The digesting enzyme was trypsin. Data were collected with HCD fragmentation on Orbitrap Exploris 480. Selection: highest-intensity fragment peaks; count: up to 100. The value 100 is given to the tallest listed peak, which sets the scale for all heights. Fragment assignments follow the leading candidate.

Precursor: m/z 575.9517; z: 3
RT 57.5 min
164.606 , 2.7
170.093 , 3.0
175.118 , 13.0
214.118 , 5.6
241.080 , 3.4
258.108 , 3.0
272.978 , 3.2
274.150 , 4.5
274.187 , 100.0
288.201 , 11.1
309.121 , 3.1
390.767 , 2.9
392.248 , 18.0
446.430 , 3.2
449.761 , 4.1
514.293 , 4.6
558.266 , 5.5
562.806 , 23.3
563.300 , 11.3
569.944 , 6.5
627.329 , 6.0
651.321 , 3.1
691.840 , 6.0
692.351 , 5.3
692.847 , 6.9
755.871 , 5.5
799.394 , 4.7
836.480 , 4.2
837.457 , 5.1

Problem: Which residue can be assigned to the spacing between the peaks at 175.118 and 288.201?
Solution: It works out to 113.083, which fits leucine or isoleucine (L/I) (residue mass 113.084).

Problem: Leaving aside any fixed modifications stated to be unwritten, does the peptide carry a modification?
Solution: The answer is no.

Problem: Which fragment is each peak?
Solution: y1 = 175.118 | y2 = 288.201 | y4 = 514.293 | y6++ = 392.248 | y7++ = 449.761 | y9++ = 562.806 | y10++ = 627.329 | y11++ = 691.840 | y12++ = 755.871 | y13++ = 799.394 | p-H2O+++ = 569.944

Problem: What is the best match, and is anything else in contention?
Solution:
  QSQEEPEDLRPEIR, very high, 99%

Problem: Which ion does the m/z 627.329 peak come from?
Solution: m/z 627.329: y10++, the last 10 residues (EPEDLRPEIR), charge 2+.

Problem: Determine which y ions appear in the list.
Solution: y1, y2, y4, y6, y7, y9, y10, y11, y12 and y13.